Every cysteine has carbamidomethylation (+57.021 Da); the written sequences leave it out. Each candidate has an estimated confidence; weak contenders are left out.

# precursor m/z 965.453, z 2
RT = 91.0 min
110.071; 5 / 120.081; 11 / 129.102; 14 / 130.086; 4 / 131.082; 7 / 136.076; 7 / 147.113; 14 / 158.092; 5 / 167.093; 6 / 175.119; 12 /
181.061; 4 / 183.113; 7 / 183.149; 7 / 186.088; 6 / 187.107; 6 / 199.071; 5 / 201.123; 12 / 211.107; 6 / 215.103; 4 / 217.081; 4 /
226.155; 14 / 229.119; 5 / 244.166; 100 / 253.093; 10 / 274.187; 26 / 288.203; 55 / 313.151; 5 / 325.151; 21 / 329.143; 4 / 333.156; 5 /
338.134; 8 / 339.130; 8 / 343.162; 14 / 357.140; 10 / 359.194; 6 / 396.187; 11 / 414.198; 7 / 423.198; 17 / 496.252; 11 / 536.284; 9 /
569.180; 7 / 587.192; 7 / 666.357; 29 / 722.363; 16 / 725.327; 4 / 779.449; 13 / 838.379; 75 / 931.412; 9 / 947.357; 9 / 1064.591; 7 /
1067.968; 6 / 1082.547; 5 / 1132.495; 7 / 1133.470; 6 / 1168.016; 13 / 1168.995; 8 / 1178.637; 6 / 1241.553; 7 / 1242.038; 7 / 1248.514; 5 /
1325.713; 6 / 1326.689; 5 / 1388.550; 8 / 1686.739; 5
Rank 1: ESGTDDFNVWIGLHDPK
Probability: 0.99
Other possibilities: none in contention
PTMs: none; Calculated mass: 1928.8905 Da; Intensity explained: 38%; Backbone bonds with an ion: 10 of 16; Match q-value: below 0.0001; Neutral mass: 1928.891 Da
Explained peaks: 147.113 (y1), 244.166 (y2), 359.194 (y3), 496.252 (y4), 666.357 (y6), 779.449 (y7), 1064.591 (y9), 1178.637 (y10), 1325.713 (y11), 217.081 (b2), 1686.739 (b15), 129.102 (y1-H2O), 130.086 (y1-NH3), 226.155 (y2-H2O), 199.071 (b2-H2O), 357.140 (b4-H2O), 587.192 (b6-H2O), 423.198 (int GLHD), 110.071 (Imm-H), 120.081 (Imm-F)

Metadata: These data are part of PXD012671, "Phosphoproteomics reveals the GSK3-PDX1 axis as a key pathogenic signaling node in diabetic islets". Organisms in this study: Homo sapiens and Mus musculus. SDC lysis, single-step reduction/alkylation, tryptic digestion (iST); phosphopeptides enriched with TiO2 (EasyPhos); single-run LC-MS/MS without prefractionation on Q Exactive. Recorded for this sample: material: pancreatic islets. Proteolysis was carried out with trypsin. Recorded with HCD fragmentation (instrument: Q Exactive).